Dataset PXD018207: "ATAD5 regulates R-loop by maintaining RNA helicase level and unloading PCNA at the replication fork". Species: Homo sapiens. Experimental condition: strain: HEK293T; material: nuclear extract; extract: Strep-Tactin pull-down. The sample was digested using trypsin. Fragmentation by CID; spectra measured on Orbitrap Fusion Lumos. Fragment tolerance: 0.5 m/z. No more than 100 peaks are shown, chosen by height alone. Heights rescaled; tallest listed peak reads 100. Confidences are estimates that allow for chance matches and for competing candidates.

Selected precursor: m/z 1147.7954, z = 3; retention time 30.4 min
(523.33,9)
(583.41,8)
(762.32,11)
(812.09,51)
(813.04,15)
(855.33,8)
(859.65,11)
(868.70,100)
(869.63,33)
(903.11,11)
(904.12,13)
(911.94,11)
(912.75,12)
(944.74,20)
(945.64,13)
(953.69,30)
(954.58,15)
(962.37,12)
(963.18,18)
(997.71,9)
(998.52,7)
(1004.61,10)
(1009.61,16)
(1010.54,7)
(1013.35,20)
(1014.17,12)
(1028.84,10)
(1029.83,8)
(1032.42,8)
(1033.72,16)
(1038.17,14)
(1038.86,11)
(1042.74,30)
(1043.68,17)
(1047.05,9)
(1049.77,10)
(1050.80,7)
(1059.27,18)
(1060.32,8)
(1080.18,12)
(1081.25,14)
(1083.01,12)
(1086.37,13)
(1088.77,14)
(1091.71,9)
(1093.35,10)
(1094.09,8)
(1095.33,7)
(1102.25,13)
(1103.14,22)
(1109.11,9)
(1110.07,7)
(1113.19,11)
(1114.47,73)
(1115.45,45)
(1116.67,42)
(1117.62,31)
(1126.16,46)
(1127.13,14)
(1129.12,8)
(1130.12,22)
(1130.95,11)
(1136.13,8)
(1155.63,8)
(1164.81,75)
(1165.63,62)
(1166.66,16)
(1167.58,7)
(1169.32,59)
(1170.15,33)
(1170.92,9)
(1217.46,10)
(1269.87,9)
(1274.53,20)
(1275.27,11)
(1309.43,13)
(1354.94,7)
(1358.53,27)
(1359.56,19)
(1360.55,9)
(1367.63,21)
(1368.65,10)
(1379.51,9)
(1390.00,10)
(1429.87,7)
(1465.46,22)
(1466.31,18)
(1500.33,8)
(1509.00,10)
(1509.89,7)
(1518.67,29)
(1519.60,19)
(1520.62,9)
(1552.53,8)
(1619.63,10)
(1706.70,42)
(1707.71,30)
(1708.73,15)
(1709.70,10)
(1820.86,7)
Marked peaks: 1114.47 = y(9) | 1367.63 = y(11) +PR | 1518.67 = y(12) +C(triox) | 1619.63 = y(13) +T | 1706.70 = y(14) +S | 1009.61 = b(8) | 583.41 = b(9)++ +R | 762.32 = b(12)++ +PTC(cam) | 868.70 = b(14)++ +VI | 911.94 = b(15)++ +S | 962.37 = b(16)++ +T | 1038.17 = b(17)++ +C(triox) | 1164.81 = b(19)++ +PR | 1269.87 = b(21)++ +PL | 1429.87 = b(23)++ +C(cam)C(cam) | 1465.46 = b(24)++ +A | 1509.00 = b(25)++ +S | 1552.53 = b(26)++ +S | 859.65 = b(14)-H2O++ | 903.11 = b(15)-H2O++ | 1155.63 = b(19)-H2O++ | 812.09 = b(13)++ or y(20)+++ | 953.69 = b(16)-H2O++ or b(23)+++ | 1010.54 = b(8) iso1 | 1115.45 = y(9) iso1 | 1368.65 = y(11) iso1 | 1519.60 = y(12) iso1 | 1707.71 = y(14) iso1
Rank 1: VSC(cam)HTTC(cam)YRPTC(cam)VISTC(triox)PRPLC(cam)C(cam)ASSC(cam)C(cam)
Estimated probability: 90%
Could also be: none
Modified residues: carbamidomethylation on C3, carbamidomethylation on C7, carbamidomethylation on C12, trioxidation on C17, carbamidomethylation on C22, carbamidomethylation on C23, carbamidomethylation on C27 and carbamidomethylation on C28 | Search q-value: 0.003 | Neutral mass: 3440.364 Da | Order not fixed by the main ion series: V1-Y8, P10-C12, V13-I14, P18-R19, P20-L21